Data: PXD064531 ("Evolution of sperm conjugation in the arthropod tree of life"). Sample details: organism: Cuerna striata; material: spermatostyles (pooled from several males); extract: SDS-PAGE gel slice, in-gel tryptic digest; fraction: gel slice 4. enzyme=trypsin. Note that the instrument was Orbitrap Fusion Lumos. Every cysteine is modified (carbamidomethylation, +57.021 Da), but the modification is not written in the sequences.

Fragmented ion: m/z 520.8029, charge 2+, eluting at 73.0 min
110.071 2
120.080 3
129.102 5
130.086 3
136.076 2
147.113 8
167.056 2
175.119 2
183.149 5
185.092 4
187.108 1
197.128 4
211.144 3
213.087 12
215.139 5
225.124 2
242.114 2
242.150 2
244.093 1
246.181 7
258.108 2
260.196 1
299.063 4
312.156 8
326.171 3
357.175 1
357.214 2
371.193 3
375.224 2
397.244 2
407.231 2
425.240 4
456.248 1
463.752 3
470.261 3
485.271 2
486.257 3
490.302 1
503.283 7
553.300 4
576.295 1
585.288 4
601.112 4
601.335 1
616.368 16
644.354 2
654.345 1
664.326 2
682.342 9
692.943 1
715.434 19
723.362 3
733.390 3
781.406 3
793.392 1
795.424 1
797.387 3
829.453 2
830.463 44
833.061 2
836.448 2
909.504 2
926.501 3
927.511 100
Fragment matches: y1 at 147.113 | y2 at 246.181 | y3 at 375.224 | y4 at 503.283 | y5 at 616.368 | y6 at 715.434 | y7 at 830.463 | y8 at 927.511 | b2 at 211.144 | b3 at 326.171 | b4 at 425.240 | b7 at 795.424 | y1-H2O at 129.102 | y1-NH3 at 130.086 | y3-H2O at 357.214 | y4-H2O at 485.271 | y4-NH3 at 486.257 | y8-H2O at 909.504 | b4-H2O at 407.231 | a2 at 183.149 | a4 at 397.244 | PD-CO internal at 185.092 | PD internal at 213.087 | LQ internal at 242.150 | QE internal at 258.108 | PDV internal at 312.156 | QEV internal at 357.175 | LQE internal at 371.193 | DVLQ internal at 456.248 | VLQE internal at 470.261 | PDVLQ internal at 553.300 | PDVLQE internal at 682.342
Match: LPDVLQEVK, 99%
Calculated monoisotopic mass: 1039.5914 Da
Precursor error: -0.1 ppm
Protein: Peptidase S1 domain-containing protein (g.17838, A0A1B6EU59)
Observed mass: 1039.591 Da